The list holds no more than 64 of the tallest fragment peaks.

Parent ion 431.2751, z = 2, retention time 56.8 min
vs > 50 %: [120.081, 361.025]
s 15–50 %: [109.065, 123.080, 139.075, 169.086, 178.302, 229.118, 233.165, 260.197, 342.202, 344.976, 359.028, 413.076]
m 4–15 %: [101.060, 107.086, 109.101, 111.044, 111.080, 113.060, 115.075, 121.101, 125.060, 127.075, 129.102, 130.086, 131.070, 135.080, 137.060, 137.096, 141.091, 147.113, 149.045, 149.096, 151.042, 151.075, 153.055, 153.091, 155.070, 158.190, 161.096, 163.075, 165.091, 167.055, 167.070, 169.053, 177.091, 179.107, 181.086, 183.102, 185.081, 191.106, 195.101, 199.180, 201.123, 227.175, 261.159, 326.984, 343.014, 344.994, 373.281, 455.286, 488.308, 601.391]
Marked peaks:
ion	m/z
y1+	147.113
y2+	260.197
y3+	373.281
y4+	488.308
y5+	601.391
b2+	261.159
y1-H2O+	129.102
y1-NH3+	130.086
a2+	233.165
int. LLD	342.202
int. LLDL	455.286
Imm-F	120.081
Possible identities: {"FLLDLLK": "95%"}
Modified residues: none
Elemental formula: C43H72N8O10
Mass error: -1.7 ppm
Precursor neutral mass: 860.536 Da
Residues whose order the peaks leave open: F1-L2

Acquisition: The biological source of the sample is Scylla paramamosain. Proteins were cut into peptides with trypsin. MS2 spectra: HCD, acquired on Orbitrap Fusion Lumos.